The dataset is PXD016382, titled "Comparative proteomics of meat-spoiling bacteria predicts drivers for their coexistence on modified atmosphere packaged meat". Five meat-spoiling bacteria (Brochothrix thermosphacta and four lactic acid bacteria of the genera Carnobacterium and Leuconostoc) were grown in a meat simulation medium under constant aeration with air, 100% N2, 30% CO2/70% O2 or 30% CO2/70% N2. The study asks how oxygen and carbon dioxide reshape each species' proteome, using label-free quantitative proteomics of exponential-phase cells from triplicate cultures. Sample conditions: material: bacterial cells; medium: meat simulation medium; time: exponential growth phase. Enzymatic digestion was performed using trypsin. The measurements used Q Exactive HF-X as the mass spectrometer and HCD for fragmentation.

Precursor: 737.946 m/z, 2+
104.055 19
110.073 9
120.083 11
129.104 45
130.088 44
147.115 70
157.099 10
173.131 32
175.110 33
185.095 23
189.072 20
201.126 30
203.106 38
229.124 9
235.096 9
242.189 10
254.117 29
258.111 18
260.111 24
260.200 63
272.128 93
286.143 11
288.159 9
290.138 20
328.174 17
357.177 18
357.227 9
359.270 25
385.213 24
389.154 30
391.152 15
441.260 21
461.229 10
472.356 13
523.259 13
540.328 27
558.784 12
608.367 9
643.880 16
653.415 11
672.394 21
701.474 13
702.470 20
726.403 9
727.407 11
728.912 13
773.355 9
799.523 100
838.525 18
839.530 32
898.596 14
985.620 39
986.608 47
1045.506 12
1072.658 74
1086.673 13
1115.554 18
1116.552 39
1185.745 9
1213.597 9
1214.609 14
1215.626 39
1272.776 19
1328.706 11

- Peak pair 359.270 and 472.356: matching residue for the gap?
  With a residue mass of 113.084, leucine or isoleucine (L/I) matches the gap of 113.086.

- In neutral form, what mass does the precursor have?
  First m/z − 1.00728, then × 2: 1473.877 Da.

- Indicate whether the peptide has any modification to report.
  Modifications to report: none.

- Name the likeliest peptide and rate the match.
  1. TTSISSVPMVIVIK: highly likely, 90%

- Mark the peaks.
  799.523 -> y7; 272.128 -> b3-H2O; 1072.658 -> y10; 147.115 -> y1; 260.200 -> y2; 129.104 -> y1-H2O; 130.088 -> y1-NH3; 985.620 -> y9; 203.106 -> b2; 175.110 -> a2; 173.131 -> internal SI-CO; 201.126 -> internal SI; 540.328 -> internal PMVIV; 359.270 -> y3; 385.213 -> b4-H2O; 185.095 -> b2-H2O; 441.260 -> internal PMVI; 290.138 -> b3; 702.470 -> y6; 104.055 -> M immonium; 1272.776 -> y12; 328.174 -> internal VPM; 898.596 -> y8; 472.356 -> y4; 653.415 -> internal PMVIVI; 242.189 -> y2-H2O; 1185.745 -> y11; 288.159 -> internal SIS